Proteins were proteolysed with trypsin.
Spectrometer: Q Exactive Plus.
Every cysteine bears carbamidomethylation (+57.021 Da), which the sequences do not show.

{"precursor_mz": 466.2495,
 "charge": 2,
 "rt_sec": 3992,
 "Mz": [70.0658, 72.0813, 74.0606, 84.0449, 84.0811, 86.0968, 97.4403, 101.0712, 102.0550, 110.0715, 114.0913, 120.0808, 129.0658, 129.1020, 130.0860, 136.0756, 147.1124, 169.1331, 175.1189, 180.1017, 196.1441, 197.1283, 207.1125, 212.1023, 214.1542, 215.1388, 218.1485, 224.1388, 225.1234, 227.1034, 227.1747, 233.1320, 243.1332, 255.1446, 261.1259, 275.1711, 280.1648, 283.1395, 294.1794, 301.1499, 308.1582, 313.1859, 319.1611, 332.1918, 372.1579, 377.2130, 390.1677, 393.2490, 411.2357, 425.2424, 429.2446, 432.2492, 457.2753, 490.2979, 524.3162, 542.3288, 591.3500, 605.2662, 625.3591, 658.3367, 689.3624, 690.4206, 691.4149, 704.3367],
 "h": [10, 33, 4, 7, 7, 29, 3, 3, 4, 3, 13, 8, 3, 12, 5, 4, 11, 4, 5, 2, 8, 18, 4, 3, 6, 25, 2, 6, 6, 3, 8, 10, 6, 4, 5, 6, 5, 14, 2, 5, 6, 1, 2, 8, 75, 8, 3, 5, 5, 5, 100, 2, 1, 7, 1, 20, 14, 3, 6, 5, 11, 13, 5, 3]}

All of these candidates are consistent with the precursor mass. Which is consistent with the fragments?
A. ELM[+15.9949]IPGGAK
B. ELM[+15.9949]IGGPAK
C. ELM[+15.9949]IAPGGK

The answer is A. Matches (b and y ions) = 9 for A, 7 for B and 6 for C.

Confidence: 0.99
Fragment ions: P immonium = 70.0658, E-H2O immonium = 84.0449, K-NH3 immonium = 84.0811, L/I immonium = 86.0968, internal GA-CO = 101.0712, a1 = 102.0550, internal GA = 129.0658, y1-H2O = 129.1020, y1-NH3 = 130.0860, y1 = 147.1124, internal PGG = 212.1023, a2 = 215.1388, y2 = 218.1485, b2-H2O = 225.1234, internal LM[+15.9949]-CO = 233.1320, b2 = 243.1332, internal LM[+15.9949] = 261.1259, y3 = 275.1711, internal PGGA = 283.1395, y4 = 332.1918, b3-H2O = 372.1579, b3 = 390.1677, y5 = 429.2446, y6 = 542.3288, y7 = 689.3624